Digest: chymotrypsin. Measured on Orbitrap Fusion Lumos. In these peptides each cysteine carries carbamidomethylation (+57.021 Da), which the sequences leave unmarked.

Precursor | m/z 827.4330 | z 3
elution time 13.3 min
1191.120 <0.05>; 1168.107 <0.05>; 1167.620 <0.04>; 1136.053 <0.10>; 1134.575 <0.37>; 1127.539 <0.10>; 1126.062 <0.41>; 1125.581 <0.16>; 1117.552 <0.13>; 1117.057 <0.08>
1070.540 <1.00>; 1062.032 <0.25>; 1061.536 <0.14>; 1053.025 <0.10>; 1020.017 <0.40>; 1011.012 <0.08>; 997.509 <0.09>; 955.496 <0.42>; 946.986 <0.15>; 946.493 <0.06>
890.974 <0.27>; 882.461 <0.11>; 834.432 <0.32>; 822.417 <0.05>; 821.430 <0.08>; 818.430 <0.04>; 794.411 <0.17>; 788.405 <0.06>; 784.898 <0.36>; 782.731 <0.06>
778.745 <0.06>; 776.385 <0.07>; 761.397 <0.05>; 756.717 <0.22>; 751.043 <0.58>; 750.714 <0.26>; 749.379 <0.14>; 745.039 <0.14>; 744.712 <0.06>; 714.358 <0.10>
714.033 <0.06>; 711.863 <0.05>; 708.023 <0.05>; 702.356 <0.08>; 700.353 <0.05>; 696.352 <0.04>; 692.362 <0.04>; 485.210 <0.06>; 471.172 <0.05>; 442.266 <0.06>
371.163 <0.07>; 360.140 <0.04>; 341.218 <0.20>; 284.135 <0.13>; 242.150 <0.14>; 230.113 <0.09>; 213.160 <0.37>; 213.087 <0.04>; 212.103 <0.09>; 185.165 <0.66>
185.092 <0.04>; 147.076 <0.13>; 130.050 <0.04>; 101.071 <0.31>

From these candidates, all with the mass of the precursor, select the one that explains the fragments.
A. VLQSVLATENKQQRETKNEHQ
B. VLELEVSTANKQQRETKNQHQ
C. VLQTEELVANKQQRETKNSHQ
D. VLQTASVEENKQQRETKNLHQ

Option C, VLQTEELVANKQQRETKNSHQ. Count the b and y ions that match: 8 for A, 6 for B, 20 for C and 10 for D.

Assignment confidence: 99%
Fragment ions: 147.08 y(1) | 284.14 y(2) | 371.16 y(3) | 485.21 y(4) | 714.36 y(6) | 692.36 y(11)++ | 749.38 y(12)++ | 784.90 y(13)++ | 834.43 y(14)++ | 890.97 y(15)++ | 955.50 y(16)++ | 1020.02 y(17)++ | 1070.54 y(18)++ | 714.03 y(18)+++ | 1134.58 y(19)++ | 756.72 y(19)+++ | 1191.12 y(20)++ | 794.41 y(20)+++ | 213.16 b(2) | 341.22 b(3) | 442.27 b(4) | 700.35 b(6) | 1167.62 b(20)++ | 130.05 y(1)-NH3 | 776.39 y(13)-NH3++ | 882.46 y(15)-NH3++ | 946.49 y(16)-H2O++ | 946.99 y(16)-NH3++ | 1011.01 y(17)-H2O++ | 1061.54 y(18)-H2O++ | 1062.03 y(18)-NH3++ | 1126.06 y(19)-NH3++ | 185.17 a(2) | 821.43 p-H2O+++ | 212.10 QT-H2O internal | 230.11 QT internal | 242.15 LQ internal | 360.14 TEE internal | 101.07 immonium Q